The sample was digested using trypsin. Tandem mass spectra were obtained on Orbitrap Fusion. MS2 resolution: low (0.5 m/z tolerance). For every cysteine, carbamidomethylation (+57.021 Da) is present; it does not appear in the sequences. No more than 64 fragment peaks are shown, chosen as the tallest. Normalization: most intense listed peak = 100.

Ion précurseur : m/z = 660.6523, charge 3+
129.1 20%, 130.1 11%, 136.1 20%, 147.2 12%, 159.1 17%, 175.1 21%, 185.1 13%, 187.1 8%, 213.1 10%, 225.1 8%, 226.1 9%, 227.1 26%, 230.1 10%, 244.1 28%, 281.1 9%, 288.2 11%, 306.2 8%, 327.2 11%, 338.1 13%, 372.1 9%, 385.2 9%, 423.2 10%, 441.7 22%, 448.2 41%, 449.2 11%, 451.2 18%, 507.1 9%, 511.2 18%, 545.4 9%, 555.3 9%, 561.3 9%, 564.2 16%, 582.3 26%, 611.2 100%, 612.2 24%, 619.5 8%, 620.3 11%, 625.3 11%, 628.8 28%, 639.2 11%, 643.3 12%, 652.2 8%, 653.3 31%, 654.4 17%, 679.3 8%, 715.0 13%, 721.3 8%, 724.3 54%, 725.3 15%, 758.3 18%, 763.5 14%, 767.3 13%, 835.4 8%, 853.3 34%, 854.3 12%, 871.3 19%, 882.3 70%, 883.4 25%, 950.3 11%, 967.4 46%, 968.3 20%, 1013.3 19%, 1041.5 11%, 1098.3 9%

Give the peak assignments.
136.1 (Imm-Y) | 175.1 (y1) | 244.1 (b2) | 288.2 (y2) | 306.2 (y4²⁺) | 327.2 (b7²⁺) | 441.7 (b9²⁺) | 448.2 (y3) | 449.2 (y3+i) | 511.2 (b5) | 555.3 (b11-H2O²⁺) | 564.2 (b11²⁺ or b6-H2O) | 582.3 (b6) | 611.2 (y4) | 612.2 (y4+i) | 625.3 (a7) | 628.8 (b12²⁺) | 653.3 (b7) | 654.4 (b7+i) | 724.3 (y5) | 725.3 (y5+i) | 767.3 (b8) | 835.4 (y6-H2O) | 853.3 (y6) | 854.3 (y6+i) | 882.3 (b9) | 883.4 (b9+i) | 967.4 (y7) | 968.3 (y7+i) | 1013.3 (b10) | 1098.3 (y8)

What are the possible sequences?
- SRPGLAANDMNELYCLR - very high

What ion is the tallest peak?
The peak at m/z 611.2 is assigned to y4, which represents the last 4 residues (YCLR), charge 1+.

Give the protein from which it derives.
LIM domain-containing protein (stck, Q8INQ9, Drosophila melanogaster), residues 188 to 204.

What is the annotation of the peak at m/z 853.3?
m/z 853.3, ion y6, the last 6 residues (ELYCLR), charge 1+.